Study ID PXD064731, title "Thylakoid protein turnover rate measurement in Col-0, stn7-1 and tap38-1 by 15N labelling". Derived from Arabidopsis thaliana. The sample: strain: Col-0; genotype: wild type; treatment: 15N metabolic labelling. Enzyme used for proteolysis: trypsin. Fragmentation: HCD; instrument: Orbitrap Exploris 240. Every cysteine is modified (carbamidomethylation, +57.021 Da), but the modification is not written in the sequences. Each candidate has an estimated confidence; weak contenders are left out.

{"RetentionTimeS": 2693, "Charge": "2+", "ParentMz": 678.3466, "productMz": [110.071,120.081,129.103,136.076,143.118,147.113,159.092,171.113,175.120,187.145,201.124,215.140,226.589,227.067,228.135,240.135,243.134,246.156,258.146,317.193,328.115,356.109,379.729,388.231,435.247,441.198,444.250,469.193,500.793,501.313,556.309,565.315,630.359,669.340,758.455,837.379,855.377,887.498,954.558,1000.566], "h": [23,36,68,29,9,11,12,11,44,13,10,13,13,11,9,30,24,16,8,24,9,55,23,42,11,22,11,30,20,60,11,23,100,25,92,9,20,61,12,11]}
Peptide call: (-17.03)-QDELEKELAAAR
Posterior probability: 99%
Modifications: cyclisation to pyroglutamate on the N-terminus; Precursor error: +4.3 ppm; Cleavages seen: 10 of 11; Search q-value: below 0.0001; Measured neutral mass: 1354.679 Da
Peak identities: 175.120 y1 | 215.140 EL-CO internal | 227.067 b2 | 240.135 EK-H2O internal | 243.134 EL internal | 246.156 y2 | 258.146 EK internal | 317.193 y3 | 328.115 a3 | 356.109 b3 | 379.729 y7++ | 388.231 y4 | 435.247 y8-H2O++ | 441.198 a4 | 444.250 y8++ | 469.193 b4 | 500.793 y9++ | 501.313 y5 | 556.309 y10-H2O++ | 565.315 y10++ | 630.359 y6 | 669.340 p-H2O++ | 758.455 y7 | 855.377 b7 | 887.498 y8 | 1000.566 y9